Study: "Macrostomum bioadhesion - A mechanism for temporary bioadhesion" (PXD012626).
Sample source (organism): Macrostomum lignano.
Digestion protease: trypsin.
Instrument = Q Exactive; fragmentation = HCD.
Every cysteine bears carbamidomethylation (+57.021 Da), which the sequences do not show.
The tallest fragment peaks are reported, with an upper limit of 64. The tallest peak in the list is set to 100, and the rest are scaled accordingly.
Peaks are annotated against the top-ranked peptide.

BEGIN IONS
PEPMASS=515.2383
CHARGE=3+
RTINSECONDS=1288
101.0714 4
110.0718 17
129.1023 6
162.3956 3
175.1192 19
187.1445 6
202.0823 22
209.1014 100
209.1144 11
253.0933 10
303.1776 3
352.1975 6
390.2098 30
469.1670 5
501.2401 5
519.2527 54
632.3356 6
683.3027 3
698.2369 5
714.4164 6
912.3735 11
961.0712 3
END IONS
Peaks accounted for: [(175.1192, "y1 +R"), (303.1776, "y2 +Q"), (390.2098, "y3 +S"), (519.2527, "y4 +E"), (632.3356, "y5 +L"), (352.1975, "b3 +TIH"), (683.3027, "b6 +DTD"), (912.3735, "b8 +ND"), (501.2401, "y4-H2O"), (187.1445, "a2"), (253.0933, "int HD"), (469.1670, "int HDTD"), (101.0714, "imm. Q"), (110.0718, "imm. H")]
Peptide: TIHDTDNDLESQR
Estimated confidence: 0.99
Lower-ranked matches: nothing close
Precursor mass error: +1.3 ppm; Explained intensity: 53%; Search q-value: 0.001; Neutral mass: 1542.693 Da